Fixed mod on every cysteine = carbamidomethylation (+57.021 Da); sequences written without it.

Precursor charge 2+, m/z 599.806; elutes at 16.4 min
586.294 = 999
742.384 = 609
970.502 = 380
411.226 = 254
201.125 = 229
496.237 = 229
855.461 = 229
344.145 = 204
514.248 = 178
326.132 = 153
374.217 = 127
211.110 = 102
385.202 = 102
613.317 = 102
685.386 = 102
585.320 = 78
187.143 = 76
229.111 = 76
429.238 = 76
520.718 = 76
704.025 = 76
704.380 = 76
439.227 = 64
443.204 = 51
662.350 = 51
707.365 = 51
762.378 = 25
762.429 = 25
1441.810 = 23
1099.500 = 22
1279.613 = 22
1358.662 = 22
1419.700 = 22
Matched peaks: 374.22 [y_4], 586.29 [y_6], 742.38 [y_8], 855.46 [y_9], 970.50 [y_10], 344.15 [b_3], 514.25 [b_5], 613.32 [b_6], 211.11 [b_2-H2O], 326.13 [b_3-H2O], 439.23 [b_4-H2O], 496.24 [b_5-H2O], 201.13 [a_2]
Suggested sequence: EVDIGVPDAAGR
Probability correct: 99%
PTMs: none
Formula: C50H83N15O19
Intensity explained: 73%
Bond coverage: 6 of 11
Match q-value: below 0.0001
Precursor neutral mass: 1197.597 Da
Residues the ladder does not order: E1-V2, P7-D8, A9-R12

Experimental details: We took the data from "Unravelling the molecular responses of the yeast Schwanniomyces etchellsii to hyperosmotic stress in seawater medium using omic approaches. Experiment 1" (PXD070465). The protease here was trypsin. Instrument of acquisition: TripleTOF 6600+.